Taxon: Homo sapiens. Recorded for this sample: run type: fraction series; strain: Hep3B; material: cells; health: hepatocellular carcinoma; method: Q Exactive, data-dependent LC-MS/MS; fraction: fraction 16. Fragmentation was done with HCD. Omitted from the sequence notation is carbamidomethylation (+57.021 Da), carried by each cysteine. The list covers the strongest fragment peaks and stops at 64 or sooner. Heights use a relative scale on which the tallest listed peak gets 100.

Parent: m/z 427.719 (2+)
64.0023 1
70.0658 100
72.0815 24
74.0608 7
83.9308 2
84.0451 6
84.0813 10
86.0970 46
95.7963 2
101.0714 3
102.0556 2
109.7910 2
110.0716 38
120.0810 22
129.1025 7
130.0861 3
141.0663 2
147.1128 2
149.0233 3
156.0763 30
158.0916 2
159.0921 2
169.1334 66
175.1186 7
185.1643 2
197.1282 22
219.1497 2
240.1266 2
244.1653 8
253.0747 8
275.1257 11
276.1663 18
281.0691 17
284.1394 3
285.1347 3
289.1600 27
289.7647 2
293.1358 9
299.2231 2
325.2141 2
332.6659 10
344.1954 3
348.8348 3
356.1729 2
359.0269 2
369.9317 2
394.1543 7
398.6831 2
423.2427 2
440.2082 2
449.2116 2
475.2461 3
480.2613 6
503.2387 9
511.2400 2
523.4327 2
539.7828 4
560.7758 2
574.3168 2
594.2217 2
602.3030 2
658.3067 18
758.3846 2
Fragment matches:
m/z 70.0658: Imm-P
m/z 169.1334: a2
m/z 110.0716: Imm-H
m/z 156.0763: y1
m/z 72.0815: Imm-V
m/z 120.0810: Imm-F
m/z 197.1282: b2
m/z 658.3067: y5
m/z 275.1257: y2-H2O
m/z 503.2387: int(FAFH)
m/z 293.1358: y2
m/z 285.1347: int(FH)
m/z 344.1954: b3
m/z 511.2400: y4
m/z 440.2082: y3
m/z 356.1729: int(AFH)
Peptide call: PVFAFHH
Estimated confidence: fairly high, 90%
Modifications: none
Monoisotopic mass: 853.4235 Da
Matched intensity: 58%
Bond coverage: 5 of 6
Protein match: Probable ATP-dependent RNA helicase DDX17 (DDX17, Q92841)
Organism: Homo sapiens
Observed mass: 853.423 Da
Order taken from the database: P1-V2